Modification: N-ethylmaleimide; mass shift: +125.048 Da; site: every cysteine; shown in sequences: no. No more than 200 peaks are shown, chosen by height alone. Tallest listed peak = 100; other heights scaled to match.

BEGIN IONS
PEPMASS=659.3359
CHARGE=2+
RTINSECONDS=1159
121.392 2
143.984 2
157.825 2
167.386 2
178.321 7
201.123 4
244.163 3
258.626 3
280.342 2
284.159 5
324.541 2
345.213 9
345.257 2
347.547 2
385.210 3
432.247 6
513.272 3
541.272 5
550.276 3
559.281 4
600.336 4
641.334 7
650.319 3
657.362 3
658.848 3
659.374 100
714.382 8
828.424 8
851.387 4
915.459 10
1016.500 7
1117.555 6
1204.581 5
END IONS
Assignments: y3 = 345.21, y4 = 432.25, y6 = 600.34, y7 = 657.36, y8 = 714.38, y9 = 828.42, y10 = 915.46, y11 = 1016.50, y12 = 1117.56, y12++ = 559.28, y13 = 1204.58, b2 = 201.12, y12-H2O++ = 550.28, b3-H2O = 284.16, b4-H2O = 385.21
ID: LSTTSNGGPASPTK - 0.99
Mods: none | Theoretical neutral mass: 1316.6572 Da | Mass error: +0.0 ppm | Bond coverage: 10 of 13 | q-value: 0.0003 | Protein match: BY PROTMAP: gi|472584684|gb|EMS22270.1| centromeric protein E (Cenp-e protein) [Rhodosporidium toruloides NP11] gi|647399209|emb|CDR43760.1| RHTO0S08e05336g1_1 [Rhodosporidium toruloides] (FGENESH: predicted gene_5.475, A0A0K3CBD6) | Taxon: Rhodotorula toruloides | Order not shown by the fragments: P9-A10, P12-K14

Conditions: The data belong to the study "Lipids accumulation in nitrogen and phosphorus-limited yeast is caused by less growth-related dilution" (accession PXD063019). The study's record names Yarrowia lipolytica and Rhodotorula toruloides. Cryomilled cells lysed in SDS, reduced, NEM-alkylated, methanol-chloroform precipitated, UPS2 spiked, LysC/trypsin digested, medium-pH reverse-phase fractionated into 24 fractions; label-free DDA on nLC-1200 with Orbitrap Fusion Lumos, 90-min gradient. Conditions of this sample: strain: IFO0880; material: cells; method: label-free data-dependent acquisition, Orbitrap Fusion Lumos. Proteins were cut into peptides with trypsin. Which fragmentation method? HCD.